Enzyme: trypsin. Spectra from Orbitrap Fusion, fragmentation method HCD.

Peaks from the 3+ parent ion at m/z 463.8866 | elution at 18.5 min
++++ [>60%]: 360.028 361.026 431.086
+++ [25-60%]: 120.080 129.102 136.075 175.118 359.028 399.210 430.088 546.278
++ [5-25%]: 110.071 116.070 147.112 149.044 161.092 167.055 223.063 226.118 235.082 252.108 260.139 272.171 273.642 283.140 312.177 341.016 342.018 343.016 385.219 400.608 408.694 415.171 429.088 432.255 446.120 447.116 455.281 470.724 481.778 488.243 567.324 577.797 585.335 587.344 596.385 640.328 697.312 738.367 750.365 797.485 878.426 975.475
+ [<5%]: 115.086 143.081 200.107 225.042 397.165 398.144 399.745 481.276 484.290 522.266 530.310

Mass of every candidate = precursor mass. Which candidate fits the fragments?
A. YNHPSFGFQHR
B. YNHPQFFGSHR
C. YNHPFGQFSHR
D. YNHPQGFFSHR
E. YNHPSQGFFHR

Pick D, YNHPQGFFSHR. The counts of b and y ions that match are 6 for A, 9 for B, 10 for C, 12 for D and 6 for E.

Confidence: confident
Ion assignments: 175.118 = y1 +R | 312.177 = y2 +H | 399.210 = y3 +S | 200.107 = y3 2+ | 546.278 = y4 +F | 273.642 = y4 2+ | 750.365 = y6 +GF | 878.426 = y7 +Q | 975.475 = y8 +P | 488.243 = y8 2+ | 415.171 = b3 +YNH | 697.312 = b6 +PQG | 397.165 = b3-H2O | 398.144 = b3-NH3 | 283.140 = int PQG | 110.071 = imm(H) | 120.080 = imm(F) | 136.075 = imm(Y)